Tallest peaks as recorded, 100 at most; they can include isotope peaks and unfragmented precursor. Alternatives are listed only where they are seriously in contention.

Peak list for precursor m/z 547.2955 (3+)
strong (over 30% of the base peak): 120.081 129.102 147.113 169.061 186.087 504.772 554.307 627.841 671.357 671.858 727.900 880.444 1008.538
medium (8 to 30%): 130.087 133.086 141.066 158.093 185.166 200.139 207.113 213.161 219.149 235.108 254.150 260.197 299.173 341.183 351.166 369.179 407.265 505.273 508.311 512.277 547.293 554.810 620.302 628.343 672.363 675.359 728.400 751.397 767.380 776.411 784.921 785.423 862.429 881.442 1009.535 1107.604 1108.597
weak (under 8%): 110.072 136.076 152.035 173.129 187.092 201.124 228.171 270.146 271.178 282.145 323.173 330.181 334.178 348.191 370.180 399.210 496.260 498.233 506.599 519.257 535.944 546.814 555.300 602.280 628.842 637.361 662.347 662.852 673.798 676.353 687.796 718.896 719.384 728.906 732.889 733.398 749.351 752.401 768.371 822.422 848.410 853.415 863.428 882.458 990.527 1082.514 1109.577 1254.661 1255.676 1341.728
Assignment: ANLSFVKENETFLK (0.99)
Modified residues: none
Molecular formula: C75H118N18O23
Calculated monoisotopic mass: 1638.8617 Da
Mass error: +1.8 ppm
Cleavages seen: 13 of 13
Source protein: GMP synthase [glutamine-hydrolyzing] (guaA, F0RH22)
Location: 105-118
Species: Cellulophaga lytica
Labelled peaks: y1 147.113 | y2 260.197 | y3 407.265 | y4 508.311 | y5 637.361 | y6 751.397 | y7 880.444 | y8 1008.538 | y8^2 504.772 | y9 1107.604 | y9^2 554.307 | y10^2 627.841 | y11^2 671.357 | y12^2 727.900 | y13^2 784.921 | b2 186.087 | b3 299.173 | y1-H2O 129.102 | y1-NH3 130.087 | y7-H2O 862.429 | y8-H2O 990.527 | y8-NH3^2 496.260 | y11-H2O^2 662.347 | y12-H2O^2 718.896 | y12-NH3^2 719.384 | y13-NH3^2 776.411 | b2-NH3 169.061 | b3-NH3 282.145 | b4-NH3 369.179 | a2 158.093 | a3 271.178 | parent^3 547.293 | internal LS-CO 173.129 | internal LS 201.124 | internal SF-CO 207.113 | internal VK 228.171 | internal SF 235.108 | internal LSF-H2O 330.181 | internal SFV 334.178 | internal LSF 348.191 | immonium F 120.081 | b2+i 187.092 | b4-NH3+i 370.180 | y8^2+i 505.273 | y9^2+i 554.810 | y10^2+i 628.343 | y10^2+2i 628.842 | y11-H2O^2+i 662.852 | y11^2+i 671.858 | y11^2+2i 672.363 | y12^2+i 728.400 | y12^2+2i 728.906 | y6+i 752.401 | y13^2+i 785.423 | y7-H2O+i 863.428 | y7+i 881.442 | y8+i 1009.535

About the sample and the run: Organisms in this study: Cellulophaga lytica and Pseudosulfitobacter pseudonitzschiae. The sample: material: cells from agar colonies; medium: RMAR agar (1.2% agar). Proteins were cut into peptides with trypsin. Recorded with HCD fragmentation (instrument: Orbitrap Exploris 480).